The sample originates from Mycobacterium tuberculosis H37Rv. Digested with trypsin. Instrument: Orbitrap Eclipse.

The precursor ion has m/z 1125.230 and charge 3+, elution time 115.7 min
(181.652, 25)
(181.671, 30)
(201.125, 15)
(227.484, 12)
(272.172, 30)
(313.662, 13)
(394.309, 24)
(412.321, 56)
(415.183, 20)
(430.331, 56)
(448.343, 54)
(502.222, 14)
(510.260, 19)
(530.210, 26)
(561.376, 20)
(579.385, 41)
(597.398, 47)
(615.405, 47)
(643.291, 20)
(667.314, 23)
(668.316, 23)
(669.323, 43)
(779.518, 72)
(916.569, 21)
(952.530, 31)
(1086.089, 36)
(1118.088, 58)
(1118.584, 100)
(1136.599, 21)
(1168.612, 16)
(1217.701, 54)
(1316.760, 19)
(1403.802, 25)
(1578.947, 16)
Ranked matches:
- DLDGELFTFTPM(+15.99)SPANAFSVTAEHPLLAIPR: 0.90
Chemical formula: C153H233N37O47S; Matched intensity: 48%; Bond coverage: 11 of 30; Protein match: Iron-sulfur cluster assembly SufBD family protein Rv1461 (Rv1461, P9WFP7); Protein positions: 296-326; Precursor neutral mass: 3372.668 Da; Stretches of unproven order: D1-E5, F7-F9, P11-S13, P14-F18, T21-E23, P25-I29, P30-R31
Ion assignments: 201.125 is a2 | 272.172 is y2 | 415.183 is LDGE internal | 530.210 is b5 | 643.291 is b6 | 779.518 is y7 | 916.569 is y8 | 952.530 is y18^2+ | 1086.089 is y21-CH4SO^2+ | 1118.088 is y21^2+ | 1118.584 is y21^2+ isotope | 1168.612 is y22^2+ | 1217.701 is y11 | 1316.760 is y12 | 1403.802 is y13